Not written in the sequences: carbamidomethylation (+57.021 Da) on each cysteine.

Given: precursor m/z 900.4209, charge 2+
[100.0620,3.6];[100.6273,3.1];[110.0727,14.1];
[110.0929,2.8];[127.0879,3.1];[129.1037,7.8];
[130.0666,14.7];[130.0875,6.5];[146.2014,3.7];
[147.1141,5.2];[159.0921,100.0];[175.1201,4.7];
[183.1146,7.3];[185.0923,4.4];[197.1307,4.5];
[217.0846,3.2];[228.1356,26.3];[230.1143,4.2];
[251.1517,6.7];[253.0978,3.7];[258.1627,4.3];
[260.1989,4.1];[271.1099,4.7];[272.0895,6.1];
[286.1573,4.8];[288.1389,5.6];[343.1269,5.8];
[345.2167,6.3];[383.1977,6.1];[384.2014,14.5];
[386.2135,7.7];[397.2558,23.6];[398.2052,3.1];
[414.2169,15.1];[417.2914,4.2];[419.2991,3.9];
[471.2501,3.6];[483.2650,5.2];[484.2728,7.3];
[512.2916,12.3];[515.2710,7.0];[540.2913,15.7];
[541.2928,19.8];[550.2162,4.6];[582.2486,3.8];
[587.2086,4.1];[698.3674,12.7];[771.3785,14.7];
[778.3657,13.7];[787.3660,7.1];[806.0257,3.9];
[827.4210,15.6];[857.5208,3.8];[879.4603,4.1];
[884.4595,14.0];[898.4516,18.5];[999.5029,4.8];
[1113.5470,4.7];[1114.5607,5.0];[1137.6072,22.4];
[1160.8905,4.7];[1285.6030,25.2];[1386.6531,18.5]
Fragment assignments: 147.1141 y1 +K, 260.1989 y2 +L, 397.2558 y3 +H, 512.2916 y4 +D, 698.3674 y5 +W, 827.4210 y6 +E, 898.4516 y7 +A, 999.5029 y8 +T, 1113.5470 y9 +N, 1285.6030 y11 +GD, 1386.6531 y12 +T, 228.1356 b3 +GAV, 414.2169 b4 +W, 515.2710 b5 +T, 129.1037 y1-18, 130.0875 y1-17, 778.3657 y13-17^2, 251.1517 int. HL, 253.0978 int. DH, 258.1627 int. VW-28, 286.1573 int. VW, 288.1389 int. WT, 110.0727 immonium H, 159.0921 immonium W
First choice: GAVWTGDNTAEWDHLK
Match confidence: 99%
Other contenders: n/a
Modified residues: none; Calculated monoisotopic mass: 1798.8275 Da; Precursor mass error: -0.1 ppm; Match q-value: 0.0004; Precursor neutral mass: 1798.827 Da; Termini: one end was not made by the enzyme; Residues whose order the peaks leave open: G1-V3, G6-D7

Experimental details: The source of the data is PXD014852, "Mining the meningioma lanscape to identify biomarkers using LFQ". The sample comes from Homo sapiens. Experimental condition: material: brain tumor tissue; clinical group: meningioma. The proteins underwent trypsin digestion. These are HCD spectra acquired on Q Exactive.